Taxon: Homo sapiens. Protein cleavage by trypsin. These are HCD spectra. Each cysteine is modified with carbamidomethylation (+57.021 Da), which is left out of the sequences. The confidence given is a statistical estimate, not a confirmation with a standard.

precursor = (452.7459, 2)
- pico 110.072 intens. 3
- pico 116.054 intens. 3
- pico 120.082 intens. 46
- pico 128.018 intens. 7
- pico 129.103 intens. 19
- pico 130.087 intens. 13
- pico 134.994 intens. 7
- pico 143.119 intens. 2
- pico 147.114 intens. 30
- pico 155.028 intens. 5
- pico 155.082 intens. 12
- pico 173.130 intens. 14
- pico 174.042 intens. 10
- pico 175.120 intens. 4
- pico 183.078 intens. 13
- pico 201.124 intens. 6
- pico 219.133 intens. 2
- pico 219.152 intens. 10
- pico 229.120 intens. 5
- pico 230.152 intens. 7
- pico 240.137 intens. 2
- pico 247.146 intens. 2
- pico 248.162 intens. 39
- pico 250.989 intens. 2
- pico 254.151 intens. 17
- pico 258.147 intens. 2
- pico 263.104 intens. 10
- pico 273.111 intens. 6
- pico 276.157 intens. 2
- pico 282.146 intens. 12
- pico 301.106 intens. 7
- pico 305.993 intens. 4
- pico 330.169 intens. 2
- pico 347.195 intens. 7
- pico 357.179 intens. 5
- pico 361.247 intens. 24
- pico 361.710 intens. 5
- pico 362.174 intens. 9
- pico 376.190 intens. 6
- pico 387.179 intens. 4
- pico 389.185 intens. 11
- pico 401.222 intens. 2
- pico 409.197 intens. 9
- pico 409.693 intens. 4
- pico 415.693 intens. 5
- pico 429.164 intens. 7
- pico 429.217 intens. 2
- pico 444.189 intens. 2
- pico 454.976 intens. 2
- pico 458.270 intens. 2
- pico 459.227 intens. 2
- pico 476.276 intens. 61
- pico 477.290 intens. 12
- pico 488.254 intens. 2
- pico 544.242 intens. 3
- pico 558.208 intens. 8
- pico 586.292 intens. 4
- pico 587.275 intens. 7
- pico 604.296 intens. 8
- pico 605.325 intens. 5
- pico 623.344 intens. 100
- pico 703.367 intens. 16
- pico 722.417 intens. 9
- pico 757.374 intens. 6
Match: (-17.03)-QAVFDLTK (99%)
Modified residues: cyclisation to pyroglutamate on the N-terminus
Molecular formula: C42H65N9O13
Calculated mass: 903.4702 Da
Precursor error: +7.8 ppm
Organism: Homo sapiens
Stretches of unproven order: Q1-A2
Fragment matches:
- pico 110.072 intens. 3 [unassigned]
- pico 116.054 intens. 3 [unassigned]
- pico 120.082 intens. 46 [Imm-F]
- pico 128.018 intens. 7 [unassigned]
- pico 129.103 intens. 19 [y1-H2O]
- pico 130.087 intens. 13 [y1-NH3]
- pico 134.994 intens. 7 [unassigned]
- pico 143.119 intens. 2 [unassigned]
- pico 147.114 intens. 30 [y1]
- pico 155.028 intens. 5 [unassigned]
- pico 155.082 intens. 12 [a2]
- pico 173.130 intens. 14 [unassigned]
- pico 174.042 intens. 10 [unassigned]
- pico 175.120 intens. 4 [unassigned]
- pico 183.078 intens. 13 [b2]
- pico 201.124 intens. 6 [internal-DL-CO]
- pico 219.133 intens. 2 [unassigned]
- pico 219.152 intens. 10 [internal-VF-CO]
- pico 229.120 intens. 5 [internal-DL]
- pico 230.152 intens. 7 [y2-H2O]
- pico 240.137 intens. 2 [unassigned]
- pico 247.146 intens. 2 [internal-VF]
- pico 248.162 intens. 39 [y2]
- pico 250.989 intens. 2 [unassigned]
- pico 254.151 intens. 17 [a3]
- pico 258.147 intens. 2 [unassigned]
- pico 263.104 intens. 10 [internal-FD]
- pico 273.111 intens. 6 [unassigned]
- pico 276.157 intens. 2 [unassigned]
- pico 282.146 intens. 12 [b3]
- pico 301.106 intens. 7 [unassigned]
- pico 305.993 intens. 4 [unassigned]
- pico 330.169 intens. 2 [internal-DLT]
- pico 347.195 intens. 7 [unassigned]
- pico 357.179 intens. 5 [unassigned]
- pico 361.247 intens. 24 [y3]
- pico 361.710 intens. 5 [y6²⁺]
- pico 362.174 intens. 9 [internal-VFD]
- pico 376.190 intens. 6 [internal-FDL]
- pico 387.179 intens. 4 [unassigned]
- pico 389.185 intens. 11 [unassigned]
- pico 401.222 intens. 2 [a4]
- pico 409.197 intens. 9 [unassigned]
- pico 409.693 intens. 4 [unassigned]
- pico 415.693 intens. 5 [unassigned]
- pico 429.164 intens. 7 [unassigned]
- pico 429.217 intens. 2 [b4]
- pico 444.189 intens. 2 [unassigned]
- pico 454.976 intens. 2 [unassigned]
- pico 458.270 intens. 2 [unassigned]
- pico 459.227 intens. 2 [unassigned]
- pico 476.276 intens. 61 [y4]
- pico 477.290 intens. 12 [unassigned]
- pico 488.254 intens. 2 [unassigned]
- pico 544.242 intens. 3 [b5]
- pico 558.208 intens. 8 [unassigned]
- pico 586.292 intens. 4 [unassigned]
- pico 587.275 intens. 7 [unassigned]
- pico 604.296 intens. 8 [unassigned]
- pico 605.325 intens. 5 [unassigned]
- pico 623.344 intens. 100 [y5]
- pico 703.367 intens. 16 [unassigned]
- pico 722.417 intens. 9 [y6]
- pico 757.374 intens. 6 [unassigned]